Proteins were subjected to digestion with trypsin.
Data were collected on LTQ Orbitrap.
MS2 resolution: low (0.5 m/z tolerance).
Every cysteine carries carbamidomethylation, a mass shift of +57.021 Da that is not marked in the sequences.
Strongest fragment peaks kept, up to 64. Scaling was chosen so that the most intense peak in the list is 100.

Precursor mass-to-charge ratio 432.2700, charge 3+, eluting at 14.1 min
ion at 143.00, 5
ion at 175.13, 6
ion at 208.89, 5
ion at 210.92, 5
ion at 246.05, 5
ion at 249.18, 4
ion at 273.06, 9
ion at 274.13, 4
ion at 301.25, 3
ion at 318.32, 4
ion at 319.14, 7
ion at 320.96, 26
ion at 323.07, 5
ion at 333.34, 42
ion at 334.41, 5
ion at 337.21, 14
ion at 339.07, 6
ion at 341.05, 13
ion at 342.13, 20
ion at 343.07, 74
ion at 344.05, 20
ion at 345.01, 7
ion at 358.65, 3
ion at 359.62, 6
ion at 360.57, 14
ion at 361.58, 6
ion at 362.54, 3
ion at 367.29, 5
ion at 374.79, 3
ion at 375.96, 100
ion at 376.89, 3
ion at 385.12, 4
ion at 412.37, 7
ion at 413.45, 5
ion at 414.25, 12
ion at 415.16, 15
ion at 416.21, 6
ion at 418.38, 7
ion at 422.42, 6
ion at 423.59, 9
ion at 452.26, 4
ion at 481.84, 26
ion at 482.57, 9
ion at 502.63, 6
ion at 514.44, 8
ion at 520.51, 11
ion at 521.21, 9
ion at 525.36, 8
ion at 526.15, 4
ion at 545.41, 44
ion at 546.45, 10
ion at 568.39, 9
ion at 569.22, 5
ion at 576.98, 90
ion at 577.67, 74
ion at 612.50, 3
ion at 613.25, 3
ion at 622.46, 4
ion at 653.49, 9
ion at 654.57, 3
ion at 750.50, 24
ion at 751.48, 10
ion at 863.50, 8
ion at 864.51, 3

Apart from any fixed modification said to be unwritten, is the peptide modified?
No.

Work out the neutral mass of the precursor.
1293.788 Da [(m/z − 1.00728) × 3].

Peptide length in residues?
Residue count: 12.

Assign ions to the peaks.
m/z 175.13: y1
m/z 333.34: y3
m/z 545.41: y5
m/z 337.21: y6 2+
m/z 520.51: y9 2+
m/z 576.98: y10 2+
m/z 612.50: y11 2+
m/z 143.00: b2
m/z 412.37: b4
m/z 622.46: b6
m/z 750.50: b7
m/z 375.96: b7 2+
m/z 863.50: b8
m/z 481.84: b9 2+
m/z 525.36: b10 2+
m/z 414.25: y4-H2O
m/z 423.59: b8-H2O 2+
m/z 546.45: y5 13C
m/z 751.48: b7 13C
m/z 864.51: b8 13C

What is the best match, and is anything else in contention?
AALRPLQIVSAR
Conf.: very strong, 99%